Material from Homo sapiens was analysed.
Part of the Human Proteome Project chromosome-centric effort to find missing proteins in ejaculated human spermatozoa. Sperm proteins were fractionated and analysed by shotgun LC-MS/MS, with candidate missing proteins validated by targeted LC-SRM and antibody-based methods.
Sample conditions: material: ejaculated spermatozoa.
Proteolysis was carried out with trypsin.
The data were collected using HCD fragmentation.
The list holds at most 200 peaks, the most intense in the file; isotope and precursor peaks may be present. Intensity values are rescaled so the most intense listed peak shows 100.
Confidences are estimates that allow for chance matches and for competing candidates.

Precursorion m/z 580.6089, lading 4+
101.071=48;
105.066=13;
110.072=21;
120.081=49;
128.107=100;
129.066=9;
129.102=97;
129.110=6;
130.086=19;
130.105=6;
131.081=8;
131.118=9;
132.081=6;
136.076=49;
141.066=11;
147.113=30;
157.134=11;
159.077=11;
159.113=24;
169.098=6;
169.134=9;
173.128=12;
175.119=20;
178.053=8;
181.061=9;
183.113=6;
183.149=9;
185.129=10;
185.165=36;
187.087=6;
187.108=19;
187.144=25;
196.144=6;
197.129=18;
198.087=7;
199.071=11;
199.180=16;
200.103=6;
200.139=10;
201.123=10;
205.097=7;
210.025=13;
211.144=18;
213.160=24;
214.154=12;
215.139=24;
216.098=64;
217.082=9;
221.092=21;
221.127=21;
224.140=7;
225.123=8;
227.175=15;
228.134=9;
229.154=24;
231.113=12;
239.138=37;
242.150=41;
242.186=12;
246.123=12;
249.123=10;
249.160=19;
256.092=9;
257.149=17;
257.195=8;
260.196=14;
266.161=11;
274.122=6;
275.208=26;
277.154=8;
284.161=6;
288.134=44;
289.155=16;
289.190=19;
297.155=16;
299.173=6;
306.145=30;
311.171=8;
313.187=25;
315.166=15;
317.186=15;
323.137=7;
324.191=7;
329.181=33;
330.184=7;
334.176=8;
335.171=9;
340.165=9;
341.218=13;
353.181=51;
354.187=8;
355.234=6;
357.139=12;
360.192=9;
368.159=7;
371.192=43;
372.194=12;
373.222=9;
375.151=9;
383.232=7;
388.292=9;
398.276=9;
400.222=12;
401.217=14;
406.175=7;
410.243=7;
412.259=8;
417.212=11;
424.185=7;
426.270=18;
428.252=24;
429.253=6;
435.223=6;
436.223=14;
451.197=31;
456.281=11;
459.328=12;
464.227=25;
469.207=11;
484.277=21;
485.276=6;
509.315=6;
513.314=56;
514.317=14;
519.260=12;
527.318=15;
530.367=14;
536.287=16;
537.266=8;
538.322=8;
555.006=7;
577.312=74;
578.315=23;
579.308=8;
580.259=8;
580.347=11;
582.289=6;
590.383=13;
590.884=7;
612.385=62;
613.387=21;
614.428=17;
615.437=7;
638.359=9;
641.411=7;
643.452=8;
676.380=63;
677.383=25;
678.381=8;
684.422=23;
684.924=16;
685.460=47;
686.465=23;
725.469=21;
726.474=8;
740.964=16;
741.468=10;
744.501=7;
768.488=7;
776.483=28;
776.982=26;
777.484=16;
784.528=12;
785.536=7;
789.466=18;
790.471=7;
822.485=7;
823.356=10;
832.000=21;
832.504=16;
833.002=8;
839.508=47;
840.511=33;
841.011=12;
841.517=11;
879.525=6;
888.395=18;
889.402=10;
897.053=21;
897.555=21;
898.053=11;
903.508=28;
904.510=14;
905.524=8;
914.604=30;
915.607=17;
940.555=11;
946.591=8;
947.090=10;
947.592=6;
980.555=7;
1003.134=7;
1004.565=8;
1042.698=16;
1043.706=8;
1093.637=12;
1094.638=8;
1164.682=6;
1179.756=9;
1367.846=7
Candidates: {"VSQLVLQAISTHKGLTLAALKK": "99%"}
Share of listed intensity explained: 24%
Bonds covered: 17 of 21
Protein: Testis-specific H1 histone (H1-7, Q75WM6)
Position in protein: 60-81
Species: Homo sapiens
Neutral mass: 2318.406 Da
Order not fixed by the main ion series: V1-S2, L6-Q7, S10-T11, G14-L15
Ion assignments: [(101.07, "immonium Q"), (110.07, "immonium H"), (129.10, "y1-H2O"), (130.09, "y1-NH3"), (130.11, "y1-H2O M+1"), (147.11, "y1"), (159.11, "a2"), (169.10, "b2-H2O"), (187.11, "b2"), (257.20, "y2-H2O"), (275.21, "y2"), (297.16, "b3-H2O"), (315.17, "b3"), (388.29, "y3"), (410.24, "b4-H2O"), (428.25, "b4"), (429.25, "b4 M+1"), (459.33, "y4"), (527.32, "b5"), (530.37, "y5"), (590.38, "y11++"), (590.88, "y11++ M+1"), (643.45, "y6"), (684.42, "y13++"), (684.92, "y13++ M+1"), (740.96, "y14++"), (741.47, "y14++ M+1"), (744.50, "y7"), (776.48, "y15++"), (776.98, "y15++ M+1"), (777.48, "y15++ M+2"), (832.00, "y16-NH3++"), (832.50, "y16-NH3++ M+1"), (833.00, "y16-NH3++ M+2"), (897.05, "y17++"), (897.56, "y17++ M+1"), (898.05, "y17++ M+2"), (914.60, "y9"), (915.61, "y9 M+1"), (946.59, "y18++"), (947.09, "y18++ M+1"), (947.59, "y18++ M+2"), (1003.13, "y19++"), (1042.70, "y10"), (1043.71, "y10 M+1"), (1179.76, "y11"), (1367.85, "y13")]